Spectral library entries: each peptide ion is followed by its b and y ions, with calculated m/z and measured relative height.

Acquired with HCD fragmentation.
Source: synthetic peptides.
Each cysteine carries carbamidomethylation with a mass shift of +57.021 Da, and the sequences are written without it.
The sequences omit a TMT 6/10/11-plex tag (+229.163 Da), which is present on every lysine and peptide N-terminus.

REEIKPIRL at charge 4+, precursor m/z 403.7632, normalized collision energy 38
132.1019 8 y1
193.6393 29 b1^2
249.6736 8 y4^2
258.1606 18 b2^2
288.2030 17 y2
322.6819 64 b3^2
372.2377 100 b5^3
379.2239 10 b4^2
401.2871 13 y3
404.5886 37 b6^3
428.3025 70 y5^2
442.2833 61 b7^3
484.8445 29 y6^2
557.8528 23 b5^2
613.8871 11 y8^2
644.3565 5 b3
757.4406 15 b4

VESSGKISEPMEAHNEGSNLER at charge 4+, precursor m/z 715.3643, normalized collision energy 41
175.1190 44 y1
304.1616 6 y2
329.2386 15 b1
417.2456 5 y3
458.2812 15 b2
523.8160 41 b6^2
528.2469 16 y9^2
531.2885 3 y4
538.2388 2 y14^3
545.3132 7 b3
563.7654 2 y10^2
580.3580 23 b7^2
618.3206 6 y5
623.8740 22 b8^2
632.3453 5 b4
647.6766 2 b14^3
675.3420 37 y6
685.6909 3 b15^3
688.3953 100 b9^2
728.7051 2 b16^3
736.9217 19 b10^2
742.3334 2 y13^2
747.7122 2 b17^3
802.4419 23 b11^2
804.3846 26 y7
866.9632 41 b12^2
902.4818 15 b13^2
918.4276 52 y8
1055.4865 11 y9
1126.5236 7 y10
1255.5662 3 y11
1375.7833 1 b9
1386.6067 1 y12
1483.6594 3 y13

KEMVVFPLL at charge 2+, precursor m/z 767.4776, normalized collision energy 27
245.1860 3 y2
342.2387 45 y3
473.7934 8 b4^2
489.3072 14 y4
523.3276 26 b5^2
596.8619 100 b6^2
645.3882 16 b7^2
701.9302 44 b8^2
946.5796 4 b4
1045.6479 11 b5
1192.7164 23 b6